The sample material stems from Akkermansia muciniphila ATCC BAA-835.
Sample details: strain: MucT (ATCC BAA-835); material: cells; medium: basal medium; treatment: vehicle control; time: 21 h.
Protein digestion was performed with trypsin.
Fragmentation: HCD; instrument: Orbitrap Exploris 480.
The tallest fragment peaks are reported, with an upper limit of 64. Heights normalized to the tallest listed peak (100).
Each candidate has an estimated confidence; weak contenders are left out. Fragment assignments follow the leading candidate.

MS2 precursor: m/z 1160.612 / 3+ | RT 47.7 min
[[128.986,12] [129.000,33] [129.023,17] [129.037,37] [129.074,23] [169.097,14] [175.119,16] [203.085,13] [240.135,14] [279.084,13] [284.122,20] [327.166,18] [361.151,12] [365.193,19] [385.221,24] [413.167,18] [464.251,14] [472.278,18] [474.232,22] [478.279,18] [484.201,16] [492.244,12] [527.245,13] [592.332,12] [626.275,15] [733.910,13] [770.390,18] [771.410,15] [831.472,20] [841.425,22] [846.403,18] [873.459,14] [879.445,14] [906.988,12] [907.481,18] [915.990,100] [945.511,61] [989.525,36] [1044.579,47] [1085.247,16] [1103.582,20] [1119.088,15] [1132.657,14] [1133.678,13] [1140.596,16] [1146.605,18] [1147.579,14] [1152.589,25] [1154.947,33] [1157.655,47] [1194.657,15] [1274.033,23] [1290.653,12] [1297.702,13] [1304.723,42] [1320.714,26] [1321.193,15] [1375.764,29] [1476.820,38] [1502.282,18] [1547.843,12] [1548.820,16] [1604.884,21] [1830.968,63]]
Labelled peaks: no assignments
Suggested sequence: unknown
Observed mass: 3478.814 Da